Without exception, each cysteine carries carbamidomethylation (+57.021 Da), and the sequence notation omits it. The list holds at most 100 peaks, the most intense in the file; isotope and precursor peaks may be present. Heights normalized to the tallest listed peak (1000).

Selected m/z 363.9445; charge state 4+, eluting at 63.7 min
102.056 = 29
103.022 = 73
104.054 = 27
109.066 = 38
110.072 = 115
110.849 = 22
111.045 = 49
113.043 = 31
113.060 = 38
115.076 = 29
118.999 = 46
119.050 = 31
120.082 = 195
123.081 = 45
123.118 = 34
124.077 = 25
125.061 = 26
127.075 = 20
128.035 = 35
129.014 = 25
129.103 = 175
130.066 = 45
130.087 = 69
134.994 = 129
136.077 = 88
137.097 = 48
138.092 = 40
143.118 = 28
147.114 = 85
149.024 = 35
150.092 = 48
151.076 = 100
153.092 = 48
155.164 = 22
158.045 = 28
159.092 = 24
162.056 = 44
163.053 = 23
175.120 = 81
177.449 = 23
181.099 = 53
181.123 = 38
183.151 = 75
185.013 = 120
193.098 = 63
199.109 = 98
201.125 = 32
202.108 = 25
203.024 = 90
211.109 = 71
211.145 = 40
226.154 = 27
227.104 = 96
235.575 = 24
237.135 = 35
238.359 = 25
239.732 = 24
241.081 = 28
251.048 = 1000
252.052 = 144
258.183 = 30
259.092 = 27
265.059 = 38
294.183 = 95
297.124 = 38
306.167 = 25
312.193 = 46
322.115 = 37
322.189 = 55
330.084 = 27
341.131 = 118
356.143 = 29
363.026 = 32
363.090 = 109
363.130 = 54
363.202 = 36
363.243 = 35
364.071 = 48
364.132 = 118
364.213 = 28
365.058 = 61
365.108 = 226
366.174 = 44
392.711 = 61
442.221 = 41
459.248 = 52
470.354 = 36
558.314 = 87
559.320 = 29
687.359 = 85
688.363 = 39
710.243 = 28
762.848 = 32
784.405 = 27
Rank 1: EEPLTVPEVHFR 0.99
Formula: C66H101N17O20
Matched intensity: 16%
Backbone bonds with an ion: 8 of 11
Identified fragments:
120.082  immonium F
110.072  immonium H
558.314  y_4
687.359  y_5
175.120  y_1
392.711  y_6 2+
322.189  y_2
459.248  y_3
442.221  y_3-NH3
688.363  y_5 iso1
559.320  y_4 iso1
356.143  b_3
102.056  a_1
241.081  b_2-H2O
259.092  b_2
784.405  y_6

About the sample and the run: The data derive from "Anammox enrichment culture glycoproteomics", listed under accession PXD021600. The study's record names Candidatus Kuenenia stuttgartensis and Candidatus Brocadia sapporoensis. Recorded for this sample: material: enrichment culture biomass. The peptides come from proteins digested with trypsin. Precursors were fragmented using HCD; instrument: Q Exactive.